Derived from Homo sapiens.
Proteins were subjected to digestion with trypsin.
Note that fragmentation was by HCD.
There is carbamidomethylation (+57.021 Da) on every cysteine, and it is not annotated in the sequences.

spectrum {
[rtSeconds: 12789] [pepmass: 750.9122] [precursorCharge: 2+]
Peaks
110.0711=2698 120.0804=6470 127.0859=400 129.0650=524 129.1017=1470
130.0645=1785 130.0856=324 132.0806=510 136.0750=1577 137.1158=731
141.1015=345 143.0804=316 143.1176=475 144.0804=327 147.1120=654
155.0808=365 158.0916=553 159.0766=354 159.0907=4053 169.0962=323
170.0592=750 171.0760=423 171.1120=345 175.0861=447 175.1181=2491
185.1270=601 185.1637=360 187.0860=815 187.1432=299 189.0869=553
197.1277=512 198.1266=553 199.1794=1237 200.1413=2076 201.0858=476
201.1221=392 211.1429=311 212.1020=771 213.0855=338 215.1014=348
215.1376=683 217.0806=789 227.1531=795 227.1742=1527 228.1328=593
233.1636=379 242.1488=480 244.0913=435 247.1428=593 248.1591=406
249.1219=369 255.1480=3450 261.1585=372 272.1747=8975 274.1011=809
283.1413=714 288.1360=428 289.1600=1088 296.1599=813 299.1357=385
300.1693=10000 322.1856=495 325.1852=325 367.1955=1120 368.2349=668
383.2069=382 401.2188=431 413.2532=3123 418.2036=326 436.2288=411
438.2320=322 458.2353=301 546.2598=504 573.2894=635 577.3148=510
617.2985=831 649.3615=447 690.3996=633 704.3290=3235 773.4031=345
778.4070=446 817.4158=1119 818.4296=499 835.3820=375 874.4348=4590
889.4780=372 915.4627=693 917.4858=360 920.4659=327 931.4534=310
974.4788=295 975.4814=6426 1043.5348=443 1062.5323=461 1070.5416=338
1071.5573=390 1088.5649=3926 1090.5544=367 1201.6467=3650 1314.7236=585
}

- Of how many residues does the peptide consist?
  13 amino acid residues.

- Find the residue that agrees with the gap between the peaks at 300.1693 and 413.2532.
  The gap is 113.0839, which matches leucine or isoleucine (L/I), residue mass 113.0841.

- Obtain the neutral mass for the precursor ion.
  Subtract 1.00728 from the m/z and multiply the result by 2: 1499.810 Da.

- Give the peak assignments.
  y1 (175.12), y2 (289.16), y3 (418.20), y4 (546.26), y5 (617.30), y6 (704.33), y7 (817.42), y8 (874.43), y9 (975.48), y10 (1088.56), y11 (1201.65), y12 (1314.72), b2 (300.17), b3 (413.25), y1-NH3 (158.09), y12-NH3^2 (649.36), a2 (272.17), internal-GI-CO (143.12), internal-TG (159.08), internal-GI (171.11), internal-LT-CO (187.14), internal-LT-H2O (197.13), internal-LL-CO (199.18), internal-IS (201.12), internal-LT (215.14), internal-LL (227.17), internal-Q[Deamidated]N (244.09), immonium W (159.09)

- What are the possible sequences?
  {"WLLLTGISAQQ[Deamidated]NR": "very likely, 90%", "WLLLTGISAQQN[Deamidated]R": "long shot, 5%"}
The doubt is over which residue is modified.